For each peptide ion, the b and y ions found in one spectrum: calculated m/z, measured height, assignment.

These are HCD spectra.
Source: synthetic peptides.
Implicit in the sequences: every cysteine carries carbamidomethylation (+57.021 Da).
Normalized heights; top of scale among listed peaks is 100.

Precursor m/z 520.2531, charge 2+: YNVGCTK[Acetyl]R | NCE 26
175.119 4 y1
278.114 85 b2
303.655 2 y4(2+)
332.166 5 y5(2+)
345.224 3 y2
377.182 11 b3
381.700 11 y6(2+)
434.203 3 b4
438.721 3 y7(2+)
446.272 12 y3
606.303 19 y4
663.324 100 y5
762.393 66 y6
876.436 14 y7

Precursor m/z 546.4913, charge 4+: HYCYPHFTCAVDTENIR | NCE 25
175.119 5 y1
288.203 5 y2
301.130 5 b2
316.672 6 y5(2+)
374.185 2 y6(2+)
402.246 18 y3
422.832 3 b9(3+)
429.671 3 b6(2+)
503.205 5 b7(2+)
520.581 2 y13(3+)
531.289 19 y4
551.559 2 b13(3+)
553.729 13 b8(2+)
632.336 31 y5
633.745 42 b9(2+)
669.263 100 b10(2+)
718.797 14 b11(2+)
747.363 84 y6
776.311 13 b12(2+)
846.432 5 y7

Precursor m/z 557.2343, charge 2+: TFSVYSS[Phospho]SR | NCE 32
175.119 26 y1
249.123 100 b2
336.155 38 b3
516.181 17 y4
679.245 51 y5
778.313 17 y6
865.345 90 y7

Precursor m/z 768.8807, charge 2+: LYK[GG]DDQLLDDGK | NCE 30
147.113 7 y1
204.134 38 y2
277.155 12 b2
319.161 37 y3
434.188 58 y4
519.293 47 b3
547.272 41 y5
630.807 68 y10(2+)
634.320 5 b4
660.356 26 y6
712.339 68 y11(2+)
749.346 6 b5
788.415 14 y7
877.405 9 b6
903.442 32 y8
990.489 12 b7
1018.469 100 y9
1103.573 7 b8
1218.600 3 b9
1260.607 49 y10
1333.627 2 b10
1423.670 3 y11

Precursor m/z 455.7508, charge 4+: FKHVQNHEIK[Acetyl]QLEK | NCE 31
147.113 45 y1
207.118 5 b3(2+)
276.155 17 y2
297.824 5 b7(3+)
340.839 14 b8(3+)
344.205 4 y5(2+)
378.533 2 b9(3+)
389.239 34 y3
400.747 3 y6(2+)
413.230 17 b3
435.235 12 b10(3+)
446.233 45 b7(2+)
477.921 6 b11(3+)
510.754 100 b8(2+)
512.298 6 b4
515.616 13 b12(3+)
517.298 27 y4
533.798 5 y8(2+)
558.309 16 y13(3+)
567.296 47 b9(2+)
590.820 6 y9(2+)
640.357 3 b5
652.349 61 b10(2+)
654.849 5 y10(2+)
687.404 40 y5
704.383 8 y11(2+)
716.378 23 b11(2+)
754.399 3 b6
772.920 8 b12(2+)
800.488 14 y6
891.458 8 b7
929.530 6 y7
1020.501 5 b8
1066.589 1 y8
1133.585 7 b9

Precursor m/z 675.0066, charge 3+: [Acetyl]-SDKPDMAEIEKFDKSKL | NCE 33
132.102 9 y1
260.197 56 y2
347.229 43 y3
369.213 4 y6(2+)
373.172 20 b3
394.168 7 b7(2+)
433.261 22 y7(2+)
470.225 6 b4
475.324 54 y4
497.782 13 y8(2+)
554.324 19 y9(2+)
585.251 47 b5
590.351 24 y5
618.845 5 y10(2+)
716.292 29 b6
719.884 21 y12(2+)
737.419 75 y6
774.848 8 b13(2+)
777.398 16 y13(2+)
787.329 42 b7
825.924 100 y14(2+)
838.895 5 b14(2+)
865.514 41 y7
889.971 6 y15(2+)
916.372 56 b8
994.557 40 y8
1029.456 11 b9
1107.641 20 y9
1158.498 7 b10
1236.683 14 y10
1307.721 14 y11

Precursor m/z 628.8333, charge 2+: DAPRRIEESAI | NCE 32
132.102 4 y1
187.071 2 b2
203.139 3 y2
419.730 5 b7(2+)
484.251 5 b8(2+)
527.767 3 b9(2+)
535.801 5 y9(2+)
563.286 5 b10(2+)
571.320 100 y10(2+)

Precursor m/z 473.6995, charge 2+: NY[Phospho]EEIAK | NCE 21
147.113 40 y1
218.150 57 y2
331.234 20 y3
358.080 63 b2
416.678 6 y6(2+)
460.277 19 y4
487.122 12 b3
589.319 100 y5
616.165 27 b4
729.249 18 b5
800.286 14 b6
832.349 85 y6

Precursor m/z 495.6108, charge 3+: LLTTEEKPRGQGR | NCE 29
227.175 9 b2
328.223 1 b3
335.691 1 y6(2+)
399.738 4 y7(2+)
464.260 4 y8(2+)
528.781 7 y9(2+)
579.305 17 y10(2+)
629.829 100 y11(2+)
686.371 17 y12(2+)

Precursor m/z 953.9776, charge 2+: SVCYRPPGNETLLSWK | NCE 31
147.113 54 y1
187.108 15 b2
333.192 85 y2
347.138 23 b3
420.224 100 y3
533.308 46 y4
580.761 15 b10(2+)
631.285 38 b11(2+)
666.303 77 b5
687.827 23 b12(2+)
747.440 15 y6
860.927 15 y14(2+)
1160.515 23 b10
1241.652 38 y11
1261.563 31 b11
1374.647 38 b12
1487.731 38 b13
1574.763 38 b14